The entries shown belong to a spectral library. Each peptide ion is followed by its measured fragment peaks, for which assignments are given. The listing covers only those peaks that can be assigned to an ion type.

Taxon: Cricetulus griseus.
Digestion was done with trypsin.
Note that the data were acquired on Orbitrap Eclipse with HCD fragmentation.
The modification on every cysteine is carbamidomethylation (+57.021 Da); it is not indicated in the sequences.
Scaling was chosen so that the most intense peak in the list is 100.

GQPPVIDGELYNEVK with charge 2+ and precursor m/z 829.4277
147.113	2	y1
169.061	3	b2-NH3
169.134	1	internal-PV-CO
186.088	7	b2
197.129	2	internal-PV
215.139	1	internal-EL-CO
225.124	1	internal-EL-H2O
243.134	1	internal-EL
246.182	3	y2
294.182	3	internal-PPV
407.267	2	internal-PPVI
489.268	1	y4
522.294	3	internal-PPVID
652.332	1	y5
688.360	5	y12(2+)
727.882	1	y13-H2O(2+)
728.376	1	y13-NH3(2+)
736.887	100	y13(2+)
765.415	1	y6
951.480	4	y8
1066.507	5	y9
1179.591	5	y10
1278.657	2	y11
1375.712	7	y12
1472.764	7	y13
Est. probability: 99%

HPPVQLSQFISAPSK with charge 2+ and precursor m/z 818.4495
147.113	3	y1
185.092	2	internal-PS
216.135	1	y2-H2O
234.145	3	y2
235.119	26	b2
294.182	1	internal-PPV
313.188	4	y3-H2O
314.162	4	b3-H2O
325.188	2	internal-PVQ
331.198	36	y3
402.236	6	y4
422.241	2	internal-PPVQ
435.236	1	b8-H2O(2+)
489.268	9	y5
508.771	1	b9-H2O(2+)
517.776	2	b9(2+)
535.326	2	internal-PPVQL
559.300	1	b5
602.353	2	y6
608.829	2	b11-H2O(2+)
672.384	2	b6
701.392	3	y13(2+)
740.913	3	y14-H2O(2+)
749.420	1	y7
749.919	100	y14(2+)
809.443	46	precursor-H2O(2+)
869.468	2	b8-H2O
887.475	4	b8
964.513	3	y9
1016.534	2	b9-H2O
1034.544	4	b9
1077.596	3	y10
1129.618	2	b10-H2O
1147.628	4	b10
1205.654	3	y11
1216.650	3	b11-H2O
1234.660	3	b11
1277.702	2	a12
1287.687	8	b12-H2O
1304.722	3	y12
1305.700	11	b12
1401.775	16	y13
1498.828	4	y14
Est. probability: 99%

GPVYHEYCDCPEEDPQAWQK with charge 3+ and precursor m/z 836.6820
159.092	4	W immonium
199.108	12	internal-PE-CO
226.119	9	internal-PQ
226.155	3	a3
227.103	25	internal-PE
254.150	4	b3
257.161	7	y2-H2O
258.145	11	y2-NH3
267.109	2	internal-HE
275.172	12	y2
276.065	8	internal-CD
297.156	9	internal-PQA
301.130	3	internal-YH
315.146	4	internal-WQ
356.146	13	internal-PEE
379.204	12	y6(2+)
386.183	2	internal-QAW
387.134	4	internal-CPE
412.184	4	internal-DPQA
430.173	5	internal-YHE
436.096	4	internal-CDC
461.251	23	y3
471.173	31	internal-PEED
483.235	5	internal-PQAW
503.709	3	b8(2+)
526.278	3	a5
532.289	19	y4
554.273	10	b5
561.223	15	b9(2+)
605.282	12	y10-H2O(2+)
611.294	5	internal-PQAWQ
614.287	47	y10(2+)
641.238	8	b10(2+)
643.322	3	y5-NH3
655.320	3	a6
660.347	4	y5
683.315	15	b6
694.302	6	y11(2+)
696.284	3	internal-PEEDPQ
740.376	4	y6-NH3
754.284	3	b12(2+)
757.400	100	y6
818.384	4	a7
846.379	21	b7
872.426	30	y7
876.322	2	b14(2+)
978.415	3	a8
983.460	6	y8-H2O
1001.469	35	y8
1006.409	15	b8
1024.397	3	b17(2+)
1103.427	5	b9-H2O
1112.502	6	y9-H2O
1121.436	41	b9
1130.511	16	y9
1209.553	5	y10-H2O
1227.564	61	y10
1253.472	12	a10
1263.456	4	b10-H2O
1264.451	4	b10-H2O+i
1281.466	70	b10
1507.558	4	b12
1636.598	3	b13
1751.630	6	b14
Est. probability: 99%

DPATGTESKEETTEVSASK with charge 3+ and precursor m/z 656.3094
169.097	5	internal-PA
173.092	4	internal-AT
185.092	38	a2
195.077	4	b2-H2O
213.087	48	b2
216.135	9	y2-H2O
234.145	12	y2
256.130	3	a3
266.114	14	b3-H2O
284.125	48	b3
305.183	7	y3
327.166	3	internal-PATG
357.177	4	a4
367.162	13	b4-H2O
385.173	23	b4
392.215	21	y4
424.183	6	b5-H2O
442.192	4	b5
491.283	14	y5
499.724	3	b10-H2O(2+)
557.258	3	internal-PATGTE
604.803	3	y11(2+)
617.966	21	y18(3+)
620.326	13	y6
623.775	3	b12(2+)
624.282	3	b12(2+)+i
648.322	19	y12(2+)
650.306	20	precursor-H2O(3+)
654.272	3	b7-H2O
672.285	4	b7
703.837	6	y13-H2O(2+)
712.840	8	y13(2+)
721.373	19	y7
754.359	3	y14-H2O(2+)
763.366	19	y14(2+)
782.871	17	y15-H2O(2+)
791.877	89	y15(2+)
822.421	21	y8
833.395	17	y16-H2O(2+)
842.400	100	y16(2+)
868.912	14	y17-H2O(2+)
869.413	17	y17-H2O(2+)+i
877.919	59	y17(2+)
933.453	3	y9-H2O
951.462	16	y9
1062.493	3	y10-H2O
1080.505	24	y10
1145.504	3	b11
1295.634	6	y12
Est. probability: 99%

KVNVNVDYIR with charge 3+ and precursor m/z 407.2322
136.076	22	Y immonium
158.093	4	y1-NH3
175.119	38	y1
200.176	3	a2
210.161	4	b2-H2O
226.137	3	y3(2+)
228.171	4	b2
271.177	10	y2-NH3
288.204	30	y2
313.188	3	internal-VNV
324.204	5	b3-H2O
325.188	15	b3-NH3
328.162	4	internal-NVN
342.214	24	b3
413.288	12	a4
423.273	3	b4-H2O
424.256	9	b4-NH3
434.241	4	y3-NH3
441.283	30	b4
451.267	100	y3
538.300	36	b5-NH3
548.284	9	y4-H2O
549.273	3	y4-NH3
555.326	18	b5
566.295	91	y4
654.394	4	b6
665.363	21	y5
752.394	6	b7-NH3
779.406	4	y6
Est. probability: 99%

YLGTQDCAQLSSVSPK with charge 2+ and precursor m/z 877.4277
147.113	15	y1
159.076	8	internal-GT
226.155	9	y2-H2O
230.114	7	internal-TQ
244.093	8	internal-QD
244.166	65	y2
249.160	100	a2
269.125	9	internal-GTQ-H2O
277.155	49	b2
287.136	6	internal-GTQ
331.198	73	y3
334.177	17	b3
345.141	5	internal-TQD
402.163	9	internal-GTQD
417.214	11	b4-H2O
430.267	8	y4
435.224	9	b4
475.161	6	internal-QDCA
517.297	26	y5
545.276	25	b5-H2O
563.284	6	b5
604.331	58	y6
651.313	11	y12-H2O(2+)
660.312	6	y12(2+)
678.311	7	b6
710.842	5	y13(2+)
717.415	47	y7
730.347	8	y14-H2O(2+)
739.354	5	y14(2+)
786.892	5	y15-H2O(2+)
787.388	7	y15-NH3(2+)
795.894	5	y15(2+)
796.395	5	y15(2+)+i
827.469	6	y8-H2O
828.446	11	y8-NH3
845.474	36	y8
868.421	11	precursor-H2O(2+)
868.920	16	precursor-NH3(2+)
916.511	37	y9
1076.542	49	y10
1174.541	5	y11-NH3
1191.568	76	y11
1302.604	12	y12-NH3
1319.627	34	y12
1420.673	10	y13
1477.697	54	y14
Est. probability: 99%